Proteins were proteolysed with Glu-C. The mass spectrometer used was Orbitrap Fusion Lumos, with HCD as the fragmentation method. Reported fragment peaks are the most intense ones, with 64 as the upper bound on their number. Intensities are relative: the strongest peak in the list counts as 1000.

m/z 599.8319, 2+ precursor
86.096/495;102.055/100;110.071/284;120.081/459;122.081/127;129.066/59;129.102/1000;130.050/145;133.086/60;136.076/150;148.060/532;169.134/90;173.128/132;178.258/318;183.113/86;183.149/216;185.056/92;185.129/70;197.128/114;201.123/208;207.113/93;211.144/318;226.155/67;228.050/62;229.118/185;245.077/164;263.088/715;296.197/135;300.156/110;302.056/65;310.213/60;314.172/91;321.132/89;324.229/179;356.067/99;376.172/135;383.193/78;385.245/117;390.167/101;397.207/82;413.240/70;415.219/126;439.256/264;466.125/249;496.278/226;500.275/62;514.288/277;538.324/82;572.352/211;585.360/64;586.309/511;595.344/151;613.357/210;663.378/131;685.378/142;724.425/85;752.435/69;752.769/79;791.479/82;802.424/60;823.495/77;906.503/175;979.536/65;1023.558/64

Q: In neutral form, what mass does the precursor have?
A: (m/z − 1.00728) × 2 = 1197.649 Da.

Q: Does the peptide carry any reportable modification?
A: No, nothing to report.

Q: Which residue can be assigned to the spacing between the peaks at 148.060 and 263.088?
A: The two peaks differ by 115.028; this matches aspartate (D), residue mass 115.027.

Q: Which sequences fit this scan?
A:
1) VTLAEVPLLDE [0.99]

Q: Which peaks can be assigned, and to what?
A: imm. L/I at 86.096, imm. E at 102.055, y1-H2O at 130.050, y1 at 148.060, a2 at 173.128, b2-H2O at 183.113, b2 at 201.123, y2-H2O at 245.077, y2 at 263.088, b3-H2O at 296.197, int AEV at 300.156, int VPL at 310.213, int LAE at 314.172, int PLL at 324.229, y3 at 376.172, b4 at 385.245, int AEVP at 397.207, int LAEV at 413.240, int TLAE at 415.219, int EVPL at 439.256, b5-H2O at 496.278, b5 at 514.288, a6 at 585.360, y5 at 586.309, b6-H2O at 595.344, b6 at 613.357, y6 at 685.378, b8 at 823.495

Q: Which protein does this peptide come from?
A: Drebrin (DBN1, Q16643), residues 504 to 514.

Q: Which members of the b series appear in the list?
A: b2, b4, b5, b6 and b8.

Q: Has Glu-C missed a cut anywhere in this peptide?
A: 1 skipped, after E5.

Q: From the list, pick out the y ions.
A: y1, y2, y3, y5 and y6.